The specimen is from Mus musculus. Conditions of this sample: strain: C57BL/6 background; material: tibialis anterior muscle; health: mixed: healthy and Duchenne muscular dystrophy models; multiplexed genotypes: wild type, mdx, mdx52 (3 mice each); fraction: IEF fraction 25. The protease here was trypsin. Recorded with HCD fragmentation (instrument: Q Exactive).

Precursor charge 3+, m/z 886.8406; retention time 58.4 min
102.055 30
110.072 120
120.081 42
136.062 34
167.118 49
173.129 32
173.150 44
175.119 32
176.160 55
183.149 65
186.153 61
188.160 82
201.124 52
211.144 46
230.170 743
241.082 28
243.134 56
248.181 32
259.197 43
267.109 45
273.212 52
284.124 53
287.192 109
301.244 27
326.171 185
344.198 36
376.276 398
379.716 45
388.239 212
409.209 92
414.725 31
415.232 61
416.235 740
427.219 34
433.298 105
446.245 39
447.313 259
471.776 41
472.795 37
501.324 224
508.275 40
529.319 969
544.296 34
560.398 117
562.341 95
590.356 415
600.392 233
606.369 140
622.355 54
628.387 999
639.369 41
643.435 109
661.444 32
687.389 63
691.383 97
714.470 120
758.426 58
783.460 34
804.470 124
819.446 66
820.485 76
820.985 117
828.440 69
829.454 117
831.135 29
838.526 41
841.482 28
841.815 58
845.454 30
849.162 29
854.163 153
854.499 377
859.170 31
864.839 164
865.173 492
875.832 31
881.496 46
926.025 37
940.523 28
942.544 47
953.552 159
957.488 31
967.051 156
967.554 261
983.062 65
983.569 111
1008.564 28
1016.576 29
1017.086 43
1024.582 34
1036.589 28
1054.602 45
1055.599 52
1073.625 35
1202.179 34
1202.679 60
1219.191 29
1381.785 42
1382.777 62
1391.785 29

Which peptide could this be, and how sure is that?
(+229.16)-GELVPLDTVLDMLRDAMLAK(+229.16) - 99%

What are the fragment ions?
628.387 b4
529.319 b3
230.170 cleaved tag
416.235 b2
376.276 y1
447.313 y2
600.392 a4
501.324 a3
388.239 a2
326.171 int PLD
953.552 b7
560.398 y3
287.192 b1
183.149 int PL-CO
1382.777 b11 isotope
243.134 int EL
1055.599 b8 isotope
201.124 int TV
211.144 int PL
1054.602 b8
259.197 a1
1381.785 b11
639.369 y9²⁺
838.526 b6
427.219 int PLDT
173.129 int TV-CO
102.055 immonium E
1016.576 y7-NH3
1036.589 b8-H2O

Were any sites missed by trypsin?
The number of missed sites is 1: after R14.